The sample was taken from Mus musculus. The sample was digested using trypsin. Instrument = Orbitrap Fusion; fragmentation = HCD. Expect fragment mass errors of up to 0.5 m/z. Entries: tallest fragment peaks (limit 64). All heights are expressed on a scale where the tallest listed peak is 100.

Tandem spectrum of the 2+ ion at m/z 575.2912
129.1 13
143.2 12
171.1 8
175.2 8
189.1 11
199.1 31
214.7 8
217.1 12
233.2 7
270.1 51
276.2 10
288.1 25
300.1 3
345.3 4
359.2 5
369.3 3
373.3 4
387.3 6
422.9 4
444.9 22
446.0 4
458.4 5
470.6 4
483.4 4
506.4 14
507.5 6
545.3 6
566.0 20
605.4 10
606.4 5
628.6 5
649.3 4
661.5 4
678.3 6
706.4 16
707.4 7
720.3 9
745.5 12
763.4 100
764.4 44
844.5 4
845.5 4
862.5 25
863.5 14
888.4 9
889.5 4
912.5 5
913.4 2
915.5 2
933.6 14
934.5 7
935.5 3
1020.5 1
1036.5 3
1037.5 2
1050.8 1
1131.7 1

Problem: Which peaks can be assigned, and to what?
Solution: 175.2 y1 +R, 276.2 y2 +T, 506.4 y4 +TE, 605.4 y5 +V, 706.4 y6 +T, 763.4 y7 +G, 862.5 y8 +V, 933.6 y9 +A, 217.1 b2 +DT, 288.1 b3 +A, 545.3 b6 +VGT, 745.5 b8 +VT, 844.5 y8-H2O, 915.5 y9-H2O, 199.1 b2-H2O, 270.1 b3-H2O, 369.3 b4-H2O, 189.1 a2, 359.2 a4, 507.5 y4 isotope, 606.4 y5 isotope, 707.4 y6 isotope, 764.4 y7 isotope, 863.5 y8 isotope, 934.5 y9 isotope

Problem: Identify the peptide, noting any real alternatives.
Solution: DTAVGTVTETR
ID confidence: 0.99
Competing matches: none found

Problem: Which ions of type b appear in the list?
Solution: b2, b3, b6 and b8.

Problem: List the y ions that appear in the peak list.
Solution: y1, y2, y4, y5, y6, y7, y8 and y9.

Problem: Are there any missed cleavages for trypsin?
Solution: Count: 0.

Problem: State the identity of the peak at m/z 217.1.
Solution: m/z 217.1 represents b2, namely the first 2 residues (DT), charge 1+.